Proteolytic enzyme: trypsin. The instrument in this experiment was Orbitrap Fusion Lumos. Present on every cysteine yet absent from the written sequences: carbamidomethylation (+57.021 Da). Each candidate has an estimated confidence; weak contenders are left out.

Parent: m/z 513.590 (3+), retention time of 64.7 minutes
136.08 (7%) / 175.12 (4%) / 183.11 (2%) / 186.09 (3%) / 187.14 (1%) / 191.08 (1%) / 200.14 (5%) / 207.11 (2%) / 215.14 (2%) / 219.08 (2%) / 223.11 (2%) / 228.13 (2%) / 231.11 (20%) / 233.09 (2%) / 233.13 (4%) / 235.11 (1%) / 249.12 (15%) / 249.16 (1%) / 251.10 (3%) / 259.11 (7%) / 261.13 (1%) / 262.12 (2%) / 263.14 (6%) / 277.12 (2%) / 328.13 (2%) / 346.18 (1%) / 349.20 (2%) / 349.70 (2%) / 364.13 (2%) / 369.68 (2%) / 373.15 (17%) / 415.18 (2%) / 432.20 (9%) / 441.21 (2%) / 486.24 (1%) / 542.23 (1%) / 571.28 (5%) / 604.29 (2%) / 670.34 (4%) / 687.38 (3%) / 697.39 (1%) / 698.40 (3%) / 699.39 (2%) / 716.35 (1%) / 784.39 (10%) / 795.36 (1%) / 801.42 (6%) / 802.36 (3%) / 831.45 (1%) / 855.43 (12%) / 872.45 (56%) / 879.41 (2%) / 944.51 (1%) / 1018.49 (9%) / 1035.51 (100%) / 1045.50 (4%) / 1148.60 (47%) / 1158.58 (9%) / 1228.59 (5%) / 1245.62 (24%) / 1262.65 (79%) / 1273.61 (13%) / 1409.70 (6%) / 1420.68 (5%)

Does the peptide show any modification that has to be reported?
Modifications to report: none.

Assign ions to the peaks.
175.12 y1 | 432.20 y3 | 687.38 y5 | 801.42 y6 | 872.45 y7 | 1035.51 y8 | 1148.60 y9 | 1262.65 y10 | 1409.70 y11 | 277.12 b2 | 415.18 y3-NH3 | 571.28 y4-NH3 | 670.34 y5-NH3 | 784.39 y6-NH3 | 855.43 y7-NH3 | 1018.49 y8-NH3 | 1245.62 y10-NH3 | 259.11 b2-H2O | 373.15 b3-H2O | 486.24 b4-H2O | 249.12 a2 | 200.14 internal NL-CO | 207.11 internal YA-CO | 228.13 internal NL | 235.11 internal YA | 262.12 internal FN | 136.08 immonium Y

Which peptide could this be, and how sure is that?
  EFNLYANVRPCR: 99%

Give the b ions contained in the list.
b2.